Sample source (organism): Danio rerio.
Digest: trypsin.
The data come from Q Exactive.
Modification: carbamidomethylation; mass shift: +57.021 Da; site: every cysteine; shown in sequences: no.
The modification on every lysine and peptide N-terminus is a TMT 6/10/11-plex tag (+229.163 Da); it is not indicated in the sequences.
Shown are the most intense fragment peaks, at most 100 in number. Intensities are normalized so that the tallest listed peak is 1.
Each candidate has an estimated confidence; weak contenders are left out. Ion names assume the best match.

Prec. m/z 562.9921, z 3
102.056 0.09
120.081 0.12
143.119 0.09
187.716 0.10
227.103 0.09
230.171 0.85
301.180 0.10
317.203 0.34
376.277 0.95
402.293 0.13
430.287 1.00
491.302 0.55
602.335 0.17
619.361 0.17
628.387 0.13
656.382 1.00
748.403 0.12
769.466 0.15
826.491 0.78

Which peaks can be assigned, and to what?
376.277 (y1), 491.302 (y2), 619.361 (y3), 748.403 (y4), 317.203 (b1), 430.287 (b2), 656.382 (b4), 769.466 (b5), 826.491 (b6), 602.335 (y3-NH3), 301.180 (y3-H2O++), 402.293 (a2), 628.387 (a4), 227.103 (PE internal), 102.056 (immonium E), 230.171 (tag ion)

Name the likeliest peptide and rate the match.
SLPELGLEQDK
Probability correct: 0.99

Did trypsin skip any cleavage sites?
No missed sites.

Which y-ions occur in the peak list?
y1, y2, y3 and y4.

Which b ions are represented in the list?
b1, b2, b4, b5 and b6.

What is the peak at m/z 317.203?
m/z 317.203 = b1; the first residue (S), charge 1+.